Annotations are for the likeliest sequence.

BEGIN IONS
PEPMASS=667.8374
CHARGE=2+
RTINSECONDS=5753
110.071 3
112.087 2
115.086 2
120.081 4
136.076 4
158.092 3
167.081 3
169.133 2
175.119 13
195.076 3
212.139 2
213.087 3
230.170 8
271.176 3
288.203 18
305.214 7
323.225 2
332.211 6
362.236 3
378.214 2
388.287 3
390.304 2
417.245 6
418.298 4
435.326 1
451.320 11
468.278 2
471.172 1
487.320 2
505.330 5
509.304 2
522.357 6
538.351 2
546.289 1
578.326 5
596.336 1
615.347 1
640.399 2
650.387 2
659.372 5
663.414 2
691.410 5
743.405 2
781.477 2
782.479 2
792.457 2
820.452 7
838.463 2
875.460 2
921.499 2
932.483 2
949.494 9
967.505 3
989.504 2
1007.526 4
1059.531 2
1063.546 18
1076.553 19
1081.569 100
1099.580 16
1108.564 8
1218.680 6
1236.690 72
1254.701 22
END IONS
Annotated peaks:
ion	m/z
y1	175.119
y2	288.203
y3	417.245
y4	546.289
y5	659.372
b1	362.236
b2	509.304
y1-NH3	158.092
y2-NH3	271.176
y7-H3PO4	875.460
b3-H3PO4	578.326
b4-H3PO4	691.410
b5-H3PO4	820.452
b6-H3PO4	949.494
R-NH3 immonium	112.087
F immonium	120.081
cleaved tag	305.214
Putative peptide: [+304.2071]-GFS[+79.9663]LEELR
P(correct): 99%
Formula: C50[13C]7H93N12[15N]2O20P
Explained intensity: 20%
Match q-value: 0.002
Protein: Large ribosomal subunit protein eL13 (Rpl13, P47963)
Protein positions: 75-82

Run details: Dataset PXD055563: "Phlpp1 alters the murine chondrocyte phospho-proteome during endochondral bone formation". Species of origin: Mus musculus. Protein digestion was performed with trypsin. Data acquired on Orbitrap Fusion Lumos.